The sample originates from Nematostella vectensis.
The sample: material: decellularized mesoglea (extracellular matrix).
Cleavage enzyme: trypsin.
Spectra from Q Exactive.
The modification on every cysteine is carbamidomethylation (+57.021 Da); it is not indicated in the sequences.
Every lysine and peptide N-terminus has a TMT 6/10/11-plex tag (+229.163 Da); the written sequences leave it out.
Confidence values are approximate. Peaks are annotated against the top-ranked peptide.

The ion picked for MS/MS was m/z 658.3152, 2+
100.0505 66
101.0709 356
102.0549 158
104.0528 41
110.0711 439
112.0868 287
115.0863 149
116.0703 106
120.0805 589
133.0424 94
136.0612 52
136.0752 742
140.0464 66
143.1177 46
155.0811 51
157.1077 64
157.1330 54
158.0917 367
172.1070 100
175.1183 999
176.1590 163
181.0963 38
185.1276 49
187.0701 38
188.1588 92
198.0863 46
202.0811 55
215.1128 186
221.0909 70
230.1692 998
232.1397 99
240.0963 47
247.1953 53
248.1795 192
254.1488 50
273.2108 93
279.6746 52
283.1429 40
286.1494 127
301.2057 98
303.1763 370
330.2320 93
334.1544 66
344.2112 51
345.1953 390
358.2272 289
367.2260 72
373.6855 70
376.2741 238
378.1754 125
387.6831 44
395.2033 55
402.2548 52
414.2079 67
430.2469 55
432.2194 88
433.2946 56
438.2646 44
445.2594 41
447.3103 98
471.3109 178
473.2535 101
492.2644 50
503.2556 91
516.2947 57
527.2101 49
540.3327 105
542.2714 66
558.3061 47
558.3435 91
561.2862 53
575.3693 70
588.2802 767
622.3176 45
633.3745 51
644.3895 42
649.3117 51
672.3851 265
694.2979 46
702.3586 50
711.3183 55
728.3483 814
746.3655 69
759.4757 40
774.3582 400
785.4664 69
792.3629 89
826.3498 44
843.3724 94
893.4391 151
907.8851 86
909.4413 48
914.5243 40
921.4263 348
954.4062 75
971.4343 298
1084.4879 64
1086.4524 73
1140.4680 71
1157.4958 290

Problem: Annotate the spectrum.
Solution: 101.0709 [imm. Q], 112.0868 [imm. R-NH3], 120.0805 [imm. F], 136.0752 [imm. Y], 157.1077 [y1-H2O], 158.0917 [y1-NH3], 175.1183 [y1], 215.1128 [y2-NH3], 221.0909 [int(YG)], 230.1692 [cleaved tag], 232.1397 [y2], 334.1544 [int(WF)], 345.1953 [b1], 378.1754 [y3-NH3], 395.2033 [y3], 445.2594 [a2], 473.2535 [b2], 542.2714 [y4], 588.2802 [b3], 649.3117 [p-H2O++], 711.3183 [y5-NH3], 728.3483 [y5], 746.3655 [a4], 774.3582 [b4], 826.3498 [y6-NH3], 843.3724 [y6], 921.4263 [b5], 954.4062 [y7-NH3], 971.4343 [y7], 1084.4879 [b6]

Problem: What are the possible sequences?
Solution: DQDWFYGR, near certain, 99%

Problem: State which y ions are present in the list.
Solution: y1, y2, y3, y4, y5, y6 and y7.

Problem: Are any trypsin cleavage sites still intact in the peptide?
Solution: No missed cleavages.